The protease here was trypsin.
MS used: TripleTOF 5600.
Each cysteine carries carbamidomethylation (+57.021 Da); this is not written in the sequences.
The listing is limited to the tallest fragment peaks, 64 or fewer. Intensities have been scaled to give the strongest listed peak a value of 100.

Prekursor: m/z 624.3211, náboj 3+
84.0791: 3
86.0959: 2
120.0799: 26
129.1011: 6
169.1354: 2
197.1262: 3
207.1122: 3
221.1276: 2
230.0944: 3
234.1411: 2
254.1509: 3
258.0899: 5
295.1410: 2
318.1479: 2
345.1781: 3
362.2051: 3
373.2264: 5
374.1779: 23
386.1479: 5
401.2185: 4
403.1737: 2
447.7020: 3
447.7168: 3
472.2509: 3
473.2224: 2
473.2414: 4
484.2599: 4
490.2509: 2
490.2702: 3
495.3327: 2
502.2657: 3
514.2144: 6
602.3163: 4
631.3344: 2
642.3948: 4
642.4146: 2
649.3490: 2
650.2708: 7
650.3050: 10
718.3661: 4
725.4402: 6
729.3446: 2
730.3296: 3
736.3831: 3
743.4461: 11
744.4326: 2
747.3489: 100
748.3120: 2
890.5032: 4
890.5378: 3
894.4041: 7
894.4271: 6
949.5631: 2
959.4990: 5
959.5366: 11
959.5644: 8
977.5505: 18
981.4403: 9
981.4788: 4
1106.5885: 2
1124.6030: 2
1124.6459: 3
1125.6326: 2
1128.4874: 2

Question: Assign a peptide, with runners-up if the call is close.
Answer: KLPVGFTFSFPCQQSK - very strong

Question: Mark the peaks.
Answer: y2 (234.1411) | y3 (362.2051) | y4 (490.2702) | y5 (650.3050) | y6 (747.3489) | y6(2+) (374.1779) | y7 (894.4041) | y7(2+) (447.7168) | y8 (981.4403) | b5 (495.3327) | b6 (642.3948) | b7 (743.4461) | b8 (890.5032) | b9 (977.5505) | b10 (1124.6030) | y1-18 (129.1011) | y3-17 (345.1781) | y4-18 (472.2509) | y4-17 (473.2414) | y6-18 (729.3446) | y6-17 (730.3296) | b7-18 (725.4402) | b9-18 (959.5366) | b10-18 (1106.5885) | int. PC-28 (230.0944) | int. PVG (254.1509) | int. PC (258.0899) | int. PCQ (386.1479) | int. PVGF (401.2185) | int. PVGFT (502.2657) | imm L/I (86.0959) | imm F (120.0799)

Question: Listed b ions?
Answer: b5, b6, b7, b8, b9 and b10.

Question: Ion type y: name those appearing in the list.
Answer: y2, y3, y4, y5, y6, y7 and y8.